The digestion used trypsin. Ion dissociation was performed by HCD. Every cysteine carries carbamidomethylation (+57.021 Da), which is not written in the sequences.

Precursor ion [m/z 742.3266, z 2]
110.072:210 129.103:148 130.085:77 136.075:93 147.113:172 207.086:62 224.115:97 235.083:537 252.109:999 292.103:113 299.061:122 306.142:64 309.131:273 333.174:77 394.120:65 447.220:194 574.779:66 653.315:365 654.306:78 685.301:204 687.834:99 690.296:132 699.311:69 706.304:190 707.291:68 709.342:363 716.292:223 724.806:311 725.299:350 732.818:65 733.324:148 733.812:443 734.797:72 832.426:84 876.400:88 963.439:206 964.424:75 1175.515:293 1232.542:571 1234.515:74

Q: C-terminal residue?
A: That is lysine (K).

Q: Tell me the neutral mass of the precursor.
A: Neutral mass: 1482.639 Da; formula: (m/z − 1.00728) × 2.

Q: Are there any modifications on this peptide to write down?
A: No modifications to list.

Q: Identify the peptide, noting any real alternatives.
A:
1. NHGPDSGIGSDNGEK (99%)

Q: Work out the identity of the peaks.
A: 110.072 [immonium H], 129.103 [y1-H2O], 130.085 [y1-NH3], 147.113 [y1], 224.115 [a2], 235.083 [b2-NH3], 252.109 [b2], 292.103 [b3-NH3], 309.131 [b3], 333.174 [y3], 447.220 [y4], 685.301 [y14 2+], 706.304 [y7], 733.324 [precursor-H2O 2+], 733.812 [precursor-NH3 2+], 876.400 [y9], 963.439 [y10], 1175.515 [y12], 1232.542 [y13]

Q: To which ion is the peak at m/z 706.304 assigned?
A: The identity of the m/z 706.304 peak is y7: the last 7 residues (GSDNGEK), charge 1+.

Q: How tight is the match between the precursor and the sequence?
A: Computed m/z 742.3240, giving +3.5 ppm error.

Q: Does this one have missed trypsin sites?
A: No missed sites.

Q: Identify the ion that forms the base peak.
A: It is b2 at m/z 252.109: the first 2 residues (NH), charge 1+.